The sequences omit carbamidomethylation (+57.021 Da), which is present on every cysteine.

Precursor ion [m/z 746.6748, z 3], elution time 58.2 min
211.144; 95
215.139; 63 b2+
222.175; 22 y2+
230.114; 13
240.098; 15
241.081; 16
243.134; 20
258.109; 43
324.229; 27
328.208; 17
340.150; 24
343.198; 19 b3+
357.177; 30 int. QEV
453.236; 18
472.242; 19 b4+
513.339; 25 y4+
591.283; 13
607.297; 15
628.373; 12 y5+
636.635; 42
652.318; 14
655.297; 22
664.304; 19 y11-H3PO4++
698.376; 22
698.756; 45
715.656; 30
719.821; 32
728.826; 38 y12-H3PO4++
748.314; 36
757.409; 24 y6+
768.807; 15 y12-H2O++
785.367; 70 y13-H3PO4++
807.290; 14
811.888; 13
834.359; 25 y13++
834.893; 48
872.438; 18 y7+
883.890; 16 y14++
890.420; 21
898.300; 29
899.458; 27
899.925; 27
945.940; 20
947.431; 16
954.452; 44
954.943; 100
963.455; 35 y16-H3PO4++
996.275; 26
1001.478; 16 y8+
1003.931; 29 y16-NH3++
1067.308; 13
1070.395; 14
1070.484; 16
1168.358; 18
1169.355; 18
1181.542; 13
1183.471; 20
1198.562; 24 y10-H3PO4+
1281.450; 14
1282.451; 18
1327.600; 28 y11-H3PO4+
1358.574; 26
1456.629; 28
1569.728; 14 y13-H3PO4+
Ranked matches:
* TIQEVLEEQS[Phospho]EDEDR[Label:13C(6)]EAK[Label:2H(4)] [0.99]
Molecular formula: C81[13C]6H139[2H]4N24O42P; Calculated monoisotopic mass: 2236.9982 Da; Precursor mass error: +2.0 ppm; Intensity explained: 33%; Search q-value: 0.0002; Protein match: DNA ligase 1 (LIG1, P18858); Organism: Homo sapiens; Precursor neutral mass: 2237.003 Da; Order taken from the database: T1-I2, L6-S10, R15-E16, A17-K18

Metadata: Species: Homo sapiens. Recorded for this sample: strain: Jurkat (CD22BBz CAR clone) co-incubated with NALM6; material: cells; time: 15 min co-incubation; extract: phosphopeptides (TiO2 and Fe-NTA enrichment); fraction: high pH fraction 6. Digestion protease: trypsin. Spectra were acquired by HCD fragmentation; the instrument was Q Exactive HF-X.